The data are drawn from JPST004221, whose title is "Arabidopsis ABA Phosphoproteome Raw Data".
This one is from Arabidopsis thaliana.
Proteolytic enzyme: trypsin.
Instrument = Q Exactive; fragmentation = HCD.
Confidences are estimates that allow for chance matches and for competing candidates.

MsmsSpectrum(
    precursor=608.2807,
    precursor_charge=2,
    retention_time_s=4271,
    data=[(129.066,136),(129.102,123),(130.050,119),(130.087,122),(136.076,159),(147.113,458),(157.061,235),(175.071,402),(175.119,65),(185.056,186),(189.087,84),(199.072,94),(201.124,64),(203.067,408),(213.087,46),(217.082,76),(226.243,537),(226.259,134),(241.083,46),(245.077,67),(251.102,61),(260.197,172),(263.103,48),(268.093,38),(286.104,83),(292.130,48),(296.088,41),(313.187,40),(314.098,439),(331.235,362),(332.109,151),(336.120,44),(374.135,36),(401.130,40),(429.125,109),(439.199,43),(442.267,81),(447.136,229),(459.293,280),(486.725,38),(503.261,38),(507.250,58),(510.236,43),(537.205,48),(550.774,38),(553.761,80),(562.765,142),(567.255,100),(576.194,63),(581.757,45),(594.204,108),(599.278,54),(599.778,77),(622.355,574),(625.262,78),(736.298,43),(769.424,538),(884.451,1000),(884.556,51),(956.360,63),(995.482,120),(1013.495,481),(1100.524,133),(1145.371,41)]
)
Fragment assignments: 147.113 is y1 +K | 260.197 is y2 +L | 331.235 is y3 +A | 459.293 is y4 +Q | 622.355 is y5 +Y | 769.424 is y6 +F | 884.451 is y7 +D | 1013.495 is y8 +E | 507.250 is y8^2 | 1100.524 is y9 +S | 203.067 is b2 +N[Deamidated]S | 332.109 is b3 +E | 447.136 is b4 +D | 594.204 is b5 +F | 956.360 is b8 +YQA | 129.102 is y1-H2O | 130.087 is y1-NH3 | 442.267 is y4-NH3 | 995.482 is y8-H2O | 185.056 is b2-H2O | 314.098 is b3-H2O | 429.125 is b4-H2O | 576.194 is b5-H2O | 175.071 is a2 | 599.278 is parent-H2O^2 | 189.087 is internal SE-CO | 199.072 is internal SE-H2O | 217.082 is internal SE | 245.077 is internal ED | 263.103 is internal DF | 292.130 is internal YQ | 313.187 is internal QAL | 439.199 is internal FYQ | 510.236 is internal FYQA | 136.076 is Y immonium | 599.778 is parent-H2O^2 iso1
Sequences that fit:
1. N[Deamidated]SEDFYQALK [0.99]
Elemental formula: C54H78N12O20; Explained intensity: 75%; Cleavages seen: 9 of 9; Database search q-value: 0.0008